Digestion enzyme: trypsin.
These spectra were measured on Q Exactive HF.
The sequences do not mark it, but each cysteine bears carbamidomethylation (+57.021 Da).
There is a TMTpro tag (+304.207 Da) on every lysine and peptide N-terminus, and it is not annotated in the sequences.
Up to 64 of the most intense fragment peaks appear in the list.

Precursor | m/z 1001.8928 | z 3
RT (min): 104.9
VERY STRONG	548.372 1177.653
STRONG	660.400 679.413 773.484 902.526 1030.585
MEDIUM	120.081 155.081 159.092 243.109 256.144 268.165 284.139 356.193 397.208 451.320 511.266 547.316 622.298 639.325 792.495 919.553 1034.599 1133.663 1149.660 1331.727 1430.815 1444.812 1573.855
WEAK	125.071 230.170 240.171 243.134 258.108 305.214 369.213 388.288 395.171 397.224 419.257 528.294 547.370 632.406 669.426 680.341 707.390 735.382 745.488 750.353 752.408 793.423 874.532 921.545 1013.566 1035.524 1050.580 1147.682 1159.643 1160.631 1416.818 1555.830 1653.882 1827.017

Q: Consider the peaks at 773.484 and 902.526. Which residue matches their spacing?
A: Difference 129.042, in line with glutamate (E) (residue mass 129.043).

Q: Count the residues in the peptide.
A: It contains 20 residues.

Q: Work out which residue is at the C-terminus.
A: Lysine (K)

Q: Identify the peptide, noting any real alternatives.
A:
* NQLLEQFPGIEPWLNQIMPK	99%

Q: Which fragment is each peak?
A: 548.372 -> y2+, 1177.653 -> b7+, 1030.585 -> b6+, 679.413 -> y3+, 902.526 -> b5+, 773.484 -> b4+, 660.400 -> b3+, 284.139 -> int PW, 792.495 -> y4+, 451.320 -> y1+, 1573.855 -> b11+, 397.208 -> int PGIE, 547.316 -> b2+, 1149.660 -> a7+, 1034.599 -> y6+, 639.325 -> int PWLNQ, 1430.815 -> y9+, 1444.812 -> b10+, 256.144 -> int PW-CO, 356.193 -> int LNQ, 155.081 -> int PG, 120.081 -> immonium F, 1331.727 -> b9+, 159.092 -> immonium W, 243.109 -> int NQ, 511.266 -> int PWLN, 268.165 -> int PGI, 752.408 -> int PWLNQI, 397.224 -> int PWL, 419.257 -> b1+, 632.406 -> a3+, 1160.631 -> b7-NH3+, 1147.682 -> y7+, 1653.882 -> b12-NH3+, 1827.017 -> y13+, 305.214 -> whole tag, 1555.830 -> b11-H2O+, 874.532 -> a5+, 1416.818 -> a10+, 243.134 -> int LE, 1159.643 -> b7-H2O+, 745.488 -> a4+, 258.108 -> int EQ, 680.341 -> int PGIEPW, 1013.566 -> b6-NH3+